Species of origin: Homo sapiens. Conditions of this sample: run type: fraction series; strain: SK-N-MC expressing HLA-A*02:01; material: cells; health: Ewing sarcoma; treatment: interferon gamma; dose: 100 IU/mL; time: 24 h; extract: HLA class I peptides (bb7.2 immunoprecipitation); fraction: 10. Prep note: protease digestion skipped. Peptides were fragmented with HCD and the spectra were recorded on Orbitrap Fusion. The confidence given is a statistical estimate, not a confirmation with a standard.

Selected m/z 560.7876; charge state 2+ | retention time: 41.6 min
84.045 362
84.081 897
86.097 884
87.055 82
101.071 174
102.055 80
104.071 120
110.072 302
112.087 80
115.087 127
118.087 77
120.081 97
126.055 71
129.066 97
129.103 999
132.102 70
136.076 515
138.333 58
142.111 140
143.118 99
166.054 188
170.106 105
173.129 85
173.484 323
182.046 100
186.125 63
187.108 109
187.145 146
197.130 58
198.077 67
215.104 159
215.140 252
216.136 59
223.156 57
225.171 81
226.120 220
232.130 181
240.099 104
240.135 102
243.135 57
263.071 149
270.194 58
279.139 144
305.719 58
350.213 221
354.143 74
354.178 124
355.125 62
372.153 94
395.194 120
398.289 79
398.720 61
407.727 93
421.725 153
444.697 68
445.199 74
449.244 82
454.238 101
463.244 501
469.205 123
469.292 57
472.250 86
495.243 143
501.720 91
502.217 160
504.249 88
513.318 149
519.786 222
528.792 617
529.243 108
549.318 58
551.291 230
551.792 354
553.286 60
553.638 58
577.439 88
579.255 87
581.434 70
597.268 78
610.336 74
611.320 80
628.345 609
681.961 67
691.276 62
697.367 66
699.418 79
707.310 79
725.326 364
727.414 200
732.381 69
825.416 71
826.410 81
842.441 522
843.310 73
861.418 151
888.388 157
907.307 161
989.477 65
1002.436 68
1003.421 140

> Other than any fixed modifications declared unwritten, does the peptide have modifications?
Yes, specifically oxidation on M8.

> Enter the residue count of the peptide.
9 amino acid residues.

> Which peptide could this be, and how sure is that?
RLKDDVDM(ox)L (prob. 99%)

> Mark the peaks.
y1 132.102, y2 279.139, b2 270.194, b3 398.289, b4 513.318, b5 628.345, b6 727.414, b7 842.441, b7^2+ 421.725, b8 989.477, b8^2+ 495.243, y2-CH4SO 215.140, b5-H2O 610.336, b5-NH3 611.320, b7-NH3 825.416, a6 699.418, prec-CH4SO^2+ 528.792, Imm-K-NH3 84.081, Imm-L/I 86.097, Imm-R-NH3 112.087
Looks chimeric with: QQDPQQYNV [z=2] - y1 118.087, y2 232.130, b3 372.153, y3 395.194, b4 469.205, b5 597.268, b6 725.326, b7 888.388, b8 1002.436